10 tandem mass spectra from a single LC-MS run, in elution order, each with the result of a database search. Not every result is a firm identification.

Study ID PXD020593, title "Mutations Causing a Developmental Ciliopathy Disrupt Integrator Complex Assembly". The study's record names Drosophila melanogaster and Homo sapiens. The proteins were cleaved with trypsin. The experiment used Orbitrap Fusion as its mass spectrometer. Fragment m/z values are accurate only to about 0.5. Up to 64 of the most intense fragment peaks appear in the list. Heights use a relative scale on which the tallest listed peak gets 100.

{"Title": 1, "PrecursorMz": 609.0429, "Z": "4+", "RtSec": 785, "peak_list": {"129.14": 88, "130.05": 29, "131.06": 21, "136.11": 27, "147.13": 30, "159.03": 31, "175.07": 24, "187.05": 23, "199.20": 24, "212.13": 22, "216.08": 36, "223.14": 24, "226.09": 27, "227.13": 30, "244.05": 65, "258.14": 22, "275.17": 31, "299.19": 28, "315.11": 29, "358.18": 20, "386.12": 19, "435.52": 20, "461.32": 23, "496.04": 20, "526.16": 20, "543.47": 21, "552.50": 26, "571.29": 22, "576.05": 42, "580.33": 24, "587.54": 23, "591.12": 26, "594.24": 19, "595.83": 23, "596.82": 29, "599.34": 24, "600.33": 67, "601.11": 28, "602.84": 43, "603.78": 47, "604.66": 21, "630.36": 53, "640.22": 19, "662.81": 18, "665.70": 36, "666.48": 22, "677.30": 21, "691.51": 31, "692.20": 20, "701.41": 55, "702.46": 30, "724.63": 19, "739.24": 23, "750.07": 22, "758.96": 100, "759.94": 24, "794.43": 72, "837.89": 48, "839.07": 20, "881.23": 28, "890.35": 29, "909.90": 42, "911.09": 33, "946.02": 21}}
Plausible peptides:
1. NEAAASAGSSADAAAANIKKDEN[Deamidated]GAK (85%)
Formula: C97H161N31O42; Share of listed intensity explained: 40%; Neutral mass: 2432.142 Da; Residues whose order the peaks leave open: N1-E2, A5-A7, G8-S9, A14-I18, K19-N23, G24-A25
Peak assignments: 129.14 is y1-18, 147.13 is y1, 216.08 is a2, 226.09 is b2-18, 244.05 is b2, 258.14 is y3-17, 275.17 is y3, 315.11 is b3, 358.18 is a4, 386.12 is b4, 526.16 is b6-18, 552.50 is b13(2+), 665.70 is y13(2+), 701.41 is y14(2+), 758.96 is y15(2+), 794.43 is y16(2+), 837.89 is y17(2+), 890.35 is y8, 909.90 is y19(2+)

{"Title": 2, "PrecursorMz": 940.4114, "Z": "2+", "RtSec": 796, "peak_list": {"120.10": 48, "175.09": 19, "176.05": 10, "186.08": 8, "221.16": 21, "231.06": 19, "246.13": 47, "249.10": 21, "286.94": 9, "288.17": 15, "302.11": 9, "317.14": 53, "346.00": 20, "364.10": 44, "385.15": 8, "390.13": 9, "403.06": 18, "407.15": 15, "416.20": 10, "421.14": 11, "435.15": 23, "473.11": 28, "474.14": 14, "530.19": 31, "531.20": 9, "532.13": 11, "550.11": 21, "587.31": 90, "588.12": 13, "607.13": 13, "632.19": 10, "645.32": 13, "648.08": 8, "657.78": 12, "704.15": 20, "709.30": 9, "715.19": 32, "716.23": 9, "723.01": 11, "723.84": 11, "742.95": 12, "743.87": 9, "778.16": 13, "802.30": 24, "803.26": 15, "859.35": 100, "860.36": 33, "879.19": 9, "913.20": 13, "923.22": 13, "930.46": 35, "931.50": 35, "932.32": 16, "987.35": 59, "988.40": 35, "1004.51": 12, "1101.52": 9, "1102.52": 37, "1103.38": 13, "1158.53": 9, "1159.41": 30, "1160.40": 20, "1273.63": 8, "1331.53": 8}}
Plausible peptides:
1. FTDADGNGN[Deamidated]GAGSQGGGVAAR (70%)
2. FTDADGN[Deamidated]GNGAGSQGGGVAAR (25%)
Same sequence; the site is what is uncertain.
Neutral mass: 1878.808 Da
Peak assignments (first sequence): 175.09 is y1, 221.16 is a2, 231.06 is b2-18, 246.13 is y2, 249.10 is b2, 317.14 is y3, 346.00 is b3-18, 364.10 is b3, 407.15 is a4, 416.20 is y4, 435.15 is b4, 473.11 is y5, 530.19 is y6, 531.20 is y6 iso1, 532.13 is b5-18, 550.11 is b5, 587.31 is y7, 588.12 is y7 iso1, 607.13 is b6, 704.15 is b7-17, 715.19 is y8, 716.23 is y8 iso1, 778.16 is b8, 802.30 is y9, 803.26 is y9 iso1, 859.35 is y10, 860.36 is y10 iso1, 930.46 is y11, 931.50 is precursor-18(2+), 987.35 is y12, 988.40 is y12 iso1, 1102.52 is y13, 1103.38 is y13 iso1, 1159.41 is y14, 1160.40 is y14 iso1, 1273.63 is y15

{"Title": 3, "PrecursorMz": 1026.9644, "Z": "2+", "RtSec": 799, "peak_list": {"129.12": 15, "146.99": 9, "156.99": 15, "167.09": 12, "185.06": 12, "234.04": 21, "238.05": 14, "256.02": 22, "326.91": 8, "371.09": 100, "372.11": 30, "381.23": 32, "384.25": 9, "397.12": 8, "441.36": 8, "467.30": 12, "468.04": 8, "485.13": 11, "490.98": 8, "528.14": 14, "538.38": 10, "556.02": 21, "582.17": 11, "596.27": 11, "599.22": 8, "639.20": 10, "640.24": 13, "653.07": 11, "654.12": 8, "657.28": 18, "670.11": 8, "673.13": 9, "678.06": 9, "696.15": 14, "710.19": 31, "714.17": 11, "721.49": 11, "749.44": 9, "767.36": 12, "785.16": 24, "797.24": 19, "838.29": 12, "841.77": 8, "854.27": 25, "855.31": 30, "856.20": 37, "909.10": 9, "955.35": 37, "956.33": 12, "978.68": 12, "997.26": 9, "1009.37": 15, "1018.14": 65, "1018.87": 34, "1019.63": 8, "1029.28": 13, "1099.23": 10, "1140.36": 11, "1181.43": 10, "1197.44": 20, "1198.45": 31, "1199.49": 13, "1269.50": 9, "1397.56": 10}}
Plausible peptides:
1. PSADGGATGAAGNATGSGGSQFSK (99%)
Formula: C82H129N27O35; Share of listed intensity explained: 69%; Neutral mass: 2051.914 Da; Residues whose order the peaks leave open: P1-S2, N13-A14, S20-Q21
Peak assignments: 146.99 is y1, 156.99 is a2, 185.06 is b2, 234.04 is y2, 238.05 is b3-18, 256.02 is b3, 371.09 is b4, 372.11 is b4 iso1, 381.23 is y3, 485.13 is b6, 490.98 is y4-18, 528.14 is a7, 556.02 is b7, 596.27 is y5, 599.22 is y13(2+), 639.20 is b8-18, 657.28 is b8, 696.15 is b9-18, 710.19 is y7, 714.17 is b9, 749.44 is y17(2+), 785.16 is b10, 797.24 is y8, 838.29 is b11-18, 841.77 is y20(2+), 854.27 is y9, 856.20 is b11, 955.35 is y10, 956.33 is y10 iso1, 1009.37 is b13-18 or y11-17, 1018.14 is precursor-18(2+), 1018.87 is precursor-17(2+), 1140.36 is y12, 1181.43 is b15-18, 1197.44 is y13

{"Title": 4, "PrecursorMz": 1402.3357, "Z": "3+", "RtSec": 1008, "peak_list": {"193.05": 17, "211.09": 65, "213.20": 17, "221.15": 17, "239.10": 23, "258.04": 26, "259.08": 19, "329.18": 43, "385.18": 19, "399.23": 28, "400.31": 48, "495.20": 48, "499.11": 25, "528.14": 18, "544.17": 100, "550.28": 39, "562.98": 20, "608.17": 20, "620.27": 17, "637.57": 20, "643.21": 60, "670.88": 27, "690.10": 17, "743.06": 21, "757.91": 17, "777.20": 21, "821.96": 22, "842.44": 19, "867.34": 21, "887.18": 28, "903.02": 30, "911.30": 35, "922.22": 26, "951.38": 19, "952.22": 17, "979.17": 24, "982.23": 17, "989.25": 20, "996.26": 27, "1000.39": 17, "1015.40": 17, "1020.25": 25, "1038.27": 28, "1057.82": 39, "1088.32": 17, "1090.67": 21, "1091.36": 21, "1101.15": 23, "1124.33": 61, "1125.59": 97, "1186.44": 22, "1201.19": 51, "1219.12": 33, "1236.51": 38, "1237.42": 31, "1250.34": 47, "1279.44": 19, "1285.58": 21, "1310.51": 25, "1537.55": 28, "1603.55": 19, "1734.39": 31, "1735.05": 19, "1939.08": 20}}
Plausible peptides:
1. RKDGEVEGEDAESSAQQQQQQAAPIVDGQPQQQVQSGPR as its M+1 isotope (75%)
Neutral mass: 4203.985 Da (M+1 peak)
Peak assignments: 329.18 is y3, 400.31 is b3, 544.17 is y5, 562.98 is y10(2+), 643.21 is y6, 777.20 is b21(3+), 867.34 is y16(2+), 903.02 is y17(2+), 1000.39 is b9, 1101.15 is b20(2+), 1124.33 is y10, 1186.44 is b11, 1236.51 is b23(2+)

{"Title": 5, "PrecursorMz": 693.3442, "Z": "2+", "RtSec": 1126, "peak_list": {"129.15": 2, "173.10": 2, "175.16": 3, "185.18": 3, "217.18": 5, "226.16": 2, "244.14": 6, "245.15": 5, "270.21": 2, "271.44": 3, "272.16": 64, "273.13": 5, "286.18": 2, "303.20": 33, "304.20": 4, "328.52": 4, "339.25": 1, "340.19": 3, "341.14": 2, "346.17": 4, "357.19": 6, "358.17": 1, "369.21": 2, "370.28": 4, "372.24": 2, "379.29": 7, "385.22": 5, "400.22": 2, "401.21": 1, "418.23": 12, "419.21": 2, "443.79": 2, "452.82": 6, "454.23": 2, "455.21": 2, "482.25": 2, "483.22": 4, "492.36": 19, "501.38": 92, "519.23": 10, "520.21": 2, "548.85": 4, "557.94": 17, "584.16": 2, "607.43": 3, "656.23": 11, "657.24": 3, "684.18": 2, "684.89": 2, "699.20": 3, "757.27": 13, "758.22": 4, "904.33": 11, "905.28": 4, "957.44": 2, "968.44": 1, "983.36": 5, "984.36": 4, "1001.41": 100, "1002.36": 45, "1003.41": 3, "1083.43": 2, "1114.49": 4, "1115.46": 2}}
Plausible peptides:
1. GDVLPFTHTN[Deamidated]GAR (99%)
Formula: C60H92N18O20; Share of listed intensity explained: 84%; Neutral mass: 1384.674 Da; Residues whose order the peaks leave open: G1-D2, G11-A12
Peak assignments: 175.16 is y1, 244.14 is a3, 272.16 is b3, 303.20 is y3, 357.19 is a4, 379.29 is y7(2+), 385.22 is b4, 418.23 is y4, 419.21 is y4 iso1, 452.82 is y8(2+), 482.25 is b5, 492.36 is y9-18(2+), 501.38 is y9(2+), 519.23 is y5, 520.21 is y5 iso1, 557.94 is y10(2+), 607.43 is y11(2+), 656.23 is y6, 657.24 is y6 iso1, 757.27 is y7, 758.22 is y7 iso1, 904.33 is y8, 905.28 is y8 iso1, 968.44 is b9, 983.36 is y9-18, 1001.41 is y9, 1002.36 is y9 iso1, 1083.43 is b10, 1114.49 is y10, 1115.46 is y10 iso1

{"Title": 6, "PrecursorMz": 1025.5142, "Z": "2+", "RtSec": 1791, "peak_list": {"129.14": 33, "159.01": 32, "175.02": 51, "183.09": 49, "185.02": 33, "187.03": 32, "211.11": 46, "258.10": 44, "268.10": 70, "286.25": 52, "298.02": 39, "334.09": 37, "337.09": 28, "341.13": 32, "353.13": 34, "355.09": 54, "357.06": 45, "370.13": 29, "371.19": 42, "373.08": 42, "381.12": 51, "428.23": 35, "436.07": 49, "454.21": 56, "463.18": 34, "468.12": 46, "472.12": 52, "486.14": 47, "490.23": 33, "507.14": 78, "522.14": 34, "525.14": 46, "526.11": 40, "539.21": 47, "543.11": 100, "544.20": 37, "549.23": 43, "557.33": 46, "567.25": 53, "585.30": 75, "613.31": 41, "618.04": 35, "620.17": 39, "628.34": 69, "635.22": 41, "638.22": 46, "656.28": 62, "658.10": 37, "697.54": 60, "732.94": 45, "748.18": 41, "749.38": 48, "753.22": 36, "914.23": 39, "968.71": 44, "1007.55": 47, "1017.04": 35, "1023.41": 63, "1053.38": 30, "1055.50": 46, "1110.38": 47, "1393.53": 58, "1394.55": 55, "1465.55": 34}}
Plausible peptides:
1. LPSTSVAPWSFQLQNSMR as its M+1 isotope (99%)
Formula: C91H141N25O27S; Share of listed intensity explained: 38%; Neutral mass: 2049.014 Da (M+1 peak); Residues whose order the peaks leave open: L1-P2, T4-S5, F11-Q12, N15-M17
Peak assignments: 159.01 is Imm-W, 175.02 is y1, 183.09 is a2, 211.11 is b2, 298.02 is b3, 381.12 is b4-18, 468.12 is b5-18, 486.14 is b5, 507.14 is y4, 567.25 is b6-18, 585.30 is b6, 635.22 is y5, 638.22 is b7-18, 656.28 is b7, 697.54 is y11(2+), 732.94 is y12(2+), 748.18 is y6, 753.22 is b8, 1023.41 is y8, 1110.38 is y9, 1393.53 is y11, 1394.55 is y11 iso1

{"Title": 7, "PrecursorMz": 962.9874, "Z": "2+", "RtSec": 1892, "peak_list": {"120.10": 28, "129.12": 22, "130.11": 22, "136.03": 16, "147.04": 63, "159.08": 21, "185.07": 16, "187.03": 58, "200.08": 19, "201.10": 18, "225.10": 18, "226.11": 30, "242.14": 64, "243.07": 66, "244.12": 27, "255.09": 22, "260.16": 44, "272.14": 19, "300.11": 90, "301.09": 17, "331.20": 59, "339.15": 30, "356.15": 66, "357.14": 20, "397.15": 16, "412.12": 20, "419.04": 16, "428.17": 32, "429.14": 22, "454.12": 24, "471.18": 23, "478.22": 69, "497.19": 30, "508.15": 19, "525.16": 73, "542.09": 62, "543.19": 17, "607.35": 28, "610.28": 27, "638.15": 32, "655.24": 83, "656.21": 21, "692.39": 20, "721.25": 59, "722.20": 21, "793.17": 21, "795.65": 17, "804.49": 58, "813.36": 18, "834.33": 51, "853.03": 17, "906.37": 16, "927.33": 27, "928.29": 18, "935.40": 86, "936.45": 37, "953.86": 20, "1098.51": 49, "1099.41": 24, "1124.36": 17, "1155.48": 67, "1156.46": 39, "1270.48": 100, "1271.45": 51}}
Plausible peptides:
1. DAIQNLN[Deamidated]GYTLNEFAIK (85%)
Formula: C86H133N21O29; Share of listed intensity explained: 67%; Neutral mass: 1923.960 Da; Residues whose order the peaks leave open: D1-A2
Peak assignments: 120.10 is Imm-F, 129.12 is y1-18, 136.03 is Imm-Y, 147.04 is y1, 159.08 is a2, 187.03 is b2, 242.14 is y2-18, 260.16 is y2, 272.14 is a3, 300.11 is b3, 331.20 is y3, 428.17 is b4, 478.22 is y4, 525.16 is b5-17, 542.09 is b5, 543.19 is b5 iso1, 607.35 is y5, 638.15 is b6-17, 655.24 is b6, 656.21 is b6 iso1, 692.39 is y12(2+), 721.25 is y6, 722.20 is y6 iso1, 813.36 is y14(2+), 834.33 is y7, 935.40 is y8, 936.45 is y8 iso1, 953.86 is precursor-18(2+), 1098.51 is y9, 1099.41 is y9 iso1, 1155.48 is y10, 1156.46 is y10 iso1, 1270.48 is y11, 1271.45 is y11 iso1

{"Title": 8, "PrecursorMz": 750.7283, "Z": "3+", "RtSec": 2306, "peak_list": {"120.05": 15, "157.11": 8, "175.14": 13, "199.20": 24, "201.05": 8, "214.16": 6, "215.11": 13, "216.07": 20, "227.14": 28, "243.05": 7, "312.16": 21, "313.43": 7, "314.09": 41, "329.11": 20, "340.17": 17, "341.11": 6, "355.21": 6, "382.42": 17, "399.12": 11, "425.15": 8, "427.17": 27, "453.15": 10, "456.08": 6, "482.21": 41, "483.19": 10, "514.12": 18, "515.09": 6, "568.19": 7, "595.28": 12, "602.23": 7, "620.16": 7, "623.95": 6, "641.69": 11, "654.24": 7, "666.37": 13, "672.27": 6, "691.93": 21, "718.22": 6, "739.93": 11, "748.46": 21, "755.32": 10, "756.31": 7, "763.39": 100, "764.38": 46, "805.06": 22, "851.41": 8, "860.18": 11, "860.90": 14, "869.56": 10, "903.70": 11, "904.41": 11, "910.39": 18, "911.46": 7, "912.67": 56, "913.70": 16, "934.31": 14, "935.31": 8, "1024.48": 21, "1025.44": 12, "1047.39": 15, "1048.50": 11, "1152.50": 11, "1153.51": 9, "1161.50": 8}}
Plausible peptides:
1. C[Pyro-carbamidomethyl]VALSQLLTEQNFPAIGIHR (75%)
Neutral mass: 2249.163 Da
Peak assignments: 120.05 is Imm-F, 175.14 is y1, 214.16 is b4(2+), 215.11 is a2, 243.05 is b2, 312.16 is y2, 314.09 is b3, 382.42 is y7(2+), 399.12 is a4, 425.15 is y3, 427.17 is b4, 482.21 is y4, 483.19 is y4 iso1, 514.12 is b5, 515.09 is b5 iso1, 595.28 is y5, 641.69 is y11(2+), 666.37 is y6, 691.93 is y12(2+), 748.46 is y13(2+), 755.32 is b7, 763.39 is y7, 764.38 is y7 iso1, 805.06 is y14(2+), 851.41 is b8-17, 910.39 is y8, 911.46 is y8 iso1, 912.67 is y16(2+), 1024.48 is y9, 1025.44 is y9 iso1, 1152.50 is y10, 1153.51 is y10 iso1

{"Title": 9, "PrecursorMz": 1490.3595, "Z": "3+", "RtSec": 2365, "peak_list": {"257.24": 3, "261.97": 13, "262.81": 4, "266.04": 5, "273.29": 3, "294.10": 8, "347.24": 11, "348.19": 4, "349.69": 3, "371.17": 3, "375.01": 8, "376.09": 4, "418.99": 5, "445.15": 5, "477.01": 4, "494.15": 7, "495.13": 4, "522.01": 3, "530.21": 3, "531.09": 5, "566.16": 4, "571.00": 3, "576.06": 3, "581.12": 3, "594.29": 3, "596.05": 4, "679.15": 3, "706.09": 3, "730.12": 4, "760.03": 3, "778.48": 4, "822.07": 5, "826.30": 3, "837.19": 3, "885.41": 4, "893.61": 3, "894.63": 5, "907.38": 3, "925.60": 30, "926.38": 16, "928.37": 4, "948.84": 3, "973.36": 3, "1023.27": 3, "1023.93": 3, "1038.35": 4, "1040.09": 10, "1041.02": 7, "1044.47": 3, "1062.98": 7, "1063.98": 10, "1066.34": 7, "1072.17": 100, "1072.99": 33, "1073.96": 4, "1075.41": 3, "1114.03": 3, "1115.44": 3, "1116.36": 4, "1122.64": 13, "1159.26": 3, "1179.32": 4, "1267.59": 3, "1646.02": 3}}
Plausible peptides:
1. GFGLFSSDELQDIDEQMLQATPPVPTNSLASLSDWM[Oxidation]C[Carbamidomethyl]HSK as its M+1 isotope (85%)
Formula: C193H295N49O67S3; Share of listed intensity explained: 45%; Neutral mass: 4468.057 Da (M+1 peak); Residues whose order the peaks leave open: G1-G3, S6-A20, P22-V24, P25-T26, N27-S31, S33-M36, H38-K40
Peak assignments: 261.97 is b3, 266.04 is y4(2+), 347.24 is a4, 371.17 is y3, 375.01 is b4, 522.01 is b5, 531.09 is y4, 826.30 is y14(2+), 925.60 is y16(2+), 1066.34 is y8, 1072.17 is y19(2+), 1122.64 is y20(2+), 1179.32 is y9

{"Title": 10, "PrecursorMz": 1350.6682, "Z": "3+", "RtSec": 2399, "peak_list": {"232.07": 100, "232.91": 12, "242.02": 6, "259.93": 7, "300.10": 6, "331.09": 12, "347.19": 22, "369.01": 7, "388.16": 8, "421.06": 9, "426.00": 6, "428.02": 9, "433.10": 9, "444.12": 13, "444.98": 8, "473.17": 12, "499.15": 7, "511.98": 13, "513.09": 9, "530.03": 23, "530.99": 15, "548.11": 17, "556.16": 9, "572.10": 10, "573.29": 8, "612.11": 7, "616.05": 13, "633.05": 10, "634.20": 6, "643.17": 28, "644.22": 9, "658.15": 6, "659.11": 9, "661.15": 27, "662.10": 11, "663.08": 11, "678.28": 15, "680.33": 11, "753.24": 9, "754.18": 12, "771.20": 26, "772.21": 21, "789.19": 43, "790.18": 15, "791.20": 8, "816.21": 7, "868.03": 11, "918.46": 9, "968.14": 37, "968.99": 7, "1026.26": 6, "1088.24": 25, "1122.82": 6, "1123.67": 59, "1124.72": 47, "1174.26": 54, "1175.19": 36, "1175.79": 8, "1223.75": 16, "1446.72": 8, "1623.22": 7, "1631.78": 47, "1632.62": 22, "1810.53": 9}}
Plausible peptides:
1. GC[Carbamidomethyl]GSADLQPC[Carbamidomethyl]LGQFLVTPVDVTSRPSSC[Carbamidomethyl]LINFLLN[Deamidated]GR (90%)
Formula: C174H281N49O56S3; Share of listed intensity explained: 57%; Neutral mass: 4048.983 Da; Residues whose order the peaks leave open: G1-A5, P9-L11, G12-L15, P18-D20, S23-L34, G36-R37
Peak assignments: 232.07 is y2, 331.09 is b7(2+), 347.19 is y3, 433.10 is b5, 530.03 is b6-18, 548.11 is b6, 556.16 is y5-17, 643.17 is b7-18, 644.22 is b7-18 iso1, 661.15 is b7, 662.10 is b7 iso1, 771.20 is b8-18, 789.19 is b8, 790.18 is b8 iso1, 868.03 is y15(2+), 918.46 is y16(2+), 968.14 is y17(2+), 1088.24 is y29(3+), 1123.67 is y20(2+), 1174.26 is y21(2+), 1223.75 is y22(2+), 1446.72 is y26(2+), 1631.78 is y29(2+)